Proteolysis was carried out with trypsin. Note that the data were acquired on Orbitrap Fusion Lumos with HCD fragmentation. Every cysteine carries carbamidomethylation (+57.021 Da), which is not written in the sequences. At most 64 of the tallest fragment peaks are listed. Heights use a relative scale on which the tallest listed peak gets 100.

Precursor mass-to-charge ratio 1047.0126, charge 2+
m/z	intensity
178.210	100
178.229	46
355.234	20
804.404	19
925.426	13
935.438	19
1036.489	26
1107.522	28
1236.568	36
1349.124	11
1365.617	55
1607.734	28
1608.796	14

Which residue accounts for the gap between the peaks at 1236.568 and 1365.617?
A gap of 129.049 fits glutamate (E), residue mass 129.043.

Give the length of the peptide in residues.
Residue count: 17.

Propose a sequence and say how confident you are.
LLQMK(gg)EEATMANEALMR (prob. 99%)

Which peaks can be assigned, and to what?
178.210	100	unassigned
178.229	46	unassigned
355.234	20	b3
804.404	19	y7
925.426	13	y15-NH3(2+)
935.438	19	y8
1036.489	26	y9
1107.522	28	y10
1236.568	36	y11
1349.124	11	unassigned
1365.617	55	y12
1607.734	28	y13
1608.796	14	unassigned